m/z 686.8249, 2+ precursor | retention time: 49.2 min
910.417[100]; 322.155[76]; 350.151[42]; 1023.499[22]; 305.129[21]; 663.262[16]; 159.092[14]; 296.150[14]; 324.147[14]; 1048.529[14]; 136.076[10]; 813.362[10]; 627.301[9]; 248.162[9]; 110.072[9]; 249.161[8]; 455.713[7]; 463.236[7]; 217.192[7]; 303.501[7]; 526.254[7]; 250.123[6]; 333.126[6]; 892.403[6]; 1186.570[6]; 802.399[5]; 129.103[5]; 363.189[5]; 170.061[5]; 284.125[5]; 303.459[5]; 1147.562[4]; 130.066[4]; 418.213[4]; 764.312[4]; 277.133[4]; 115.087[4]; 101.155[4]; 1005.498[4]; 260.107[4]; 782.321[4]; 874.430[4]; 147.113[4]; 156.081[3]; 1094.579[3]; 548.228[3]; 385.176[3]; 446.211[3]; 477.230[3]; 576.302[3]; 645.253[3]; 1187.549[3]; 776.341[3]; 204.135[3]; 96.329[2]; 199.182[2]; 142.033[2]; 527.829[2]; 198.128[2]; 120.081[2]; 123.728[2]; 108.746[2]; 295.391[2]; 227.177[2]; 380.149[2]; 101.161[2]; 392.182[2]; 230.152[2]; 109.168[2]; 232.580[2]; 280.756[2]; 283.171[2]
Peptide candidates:
  WYLPGETYDTK | 99%
Mods: none
Monoisotopic mass: 1371.6347 Da
Bonds covered: 9 of 10
Stretches of unproven order: G5-E6
Annotation: y(1) = 147.113; y(2) = 248.162; y(3) = 363.189; y(4) = 526.254; y(5) = 627.301; y(7) = 813.362; y(8) = 910.417; y(8)++ = 455.713; y(9) = 1023.499; y(10) = 1186.570; b(2) = 350.151; b(3) = 463.236; y(1)-H2O = 129.103; y(2)-H2O = 230.152; y(8)-H2O = 892.403; y(9)-H2O = 1005.498; a(2) = 322.155; PGE internal = 284.125; TYD internal = 380.149; PGET internal = 385.176; PGETYD internal = 663.262; Imm-Y = 136.076; Imm-W = 159.092

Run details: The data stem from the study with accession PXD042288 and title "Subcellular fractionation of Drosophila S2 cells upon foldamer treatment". The origin of the sample is Drosophila melanogaster. Recorded for this sample: material: cultured cells; medium: Schneider's Drosophila medium; time: 48 h. Proteolysis was carried out with trypsin. Precursors were fragmented using HCD; instrument: Q Exactive HF.